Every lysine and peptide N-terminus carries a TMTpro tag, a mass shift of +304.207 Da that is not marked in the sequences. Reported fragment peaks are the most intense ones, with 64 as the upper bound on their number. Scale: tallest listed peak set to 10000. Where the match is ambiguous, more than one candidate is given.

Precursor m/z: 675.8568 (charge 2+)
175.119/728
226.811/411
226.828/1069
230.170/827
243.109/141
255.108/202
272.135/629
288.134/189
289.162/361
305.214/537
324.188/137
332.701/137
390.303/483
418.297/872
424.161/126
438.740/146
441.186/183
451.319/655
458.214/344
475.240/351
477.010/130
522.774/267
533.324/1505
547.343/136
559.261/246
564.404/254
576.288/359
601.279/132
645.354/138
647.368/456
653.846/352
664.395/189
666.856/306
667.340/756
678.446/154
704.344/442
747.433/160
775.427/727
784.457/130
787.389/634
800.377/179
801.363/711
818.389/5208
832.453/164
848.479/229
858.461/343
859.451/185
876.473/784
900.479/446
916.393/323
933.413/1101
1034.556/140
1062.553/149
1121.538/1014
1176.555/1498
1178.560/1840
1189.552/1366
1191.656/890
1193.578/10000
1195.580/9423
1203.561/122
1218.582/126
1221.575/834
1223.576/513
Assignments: {"175.119": "y1", "289.162": "y2", "475.240": "y3", "576.288": "y4", "704.344": "y5", "818.389": "y6", "933.413": "y7", "418.297": "b1", "533.324": "b2", "647.368": "b3", "775.427": "b4", "876.473": "b5", "1062.553": "b6", "272.135": "y2-17", "458.214": "y3-17", "559.261": "y4-17", "800.377": "y6-18", "801.363": "y6-17", "916.393": "y7-17", "858.461": "b5-18", "859.451": "b5-17", "390.303": "a1", "747.433": "a4", "848.479": "a5", "1034.556": "a6", "666.856": "precursor-18^2", "667.340": "precursor-17^2", "305.214": "cleaved tag"}
Best candidate: IDNQTWNR
Confidence: 99%
PTMs: only the fixed ones | Share of listed intensity explained: 35% | Bonds covered: 7 of 7 | Protein match: Putative CarD-like transcriptional regulator (Bd2320, Q6MKR5) | Residues: 82-89 | Organism: Bdellovibrio bacteriovorus | Precursor neutral mass: 1349.699 Da | Order not fixed by the main ion series: none

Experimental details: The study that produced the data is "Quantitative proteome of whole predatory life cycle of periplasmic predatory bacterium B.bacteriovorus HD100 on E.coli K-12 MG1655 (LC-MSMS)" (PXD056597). Organism of origin: Bdellovibrio bacteriovorus HD100. Recorded for this sample: strain: HD100 and K-12 MG1655; material: cell pellet; genotype: wild type; medium: Ca/HEPES buffer. The protein sample was treated with trypsin for digestion. The measurements were made on Orbitrap Fusion Lumos.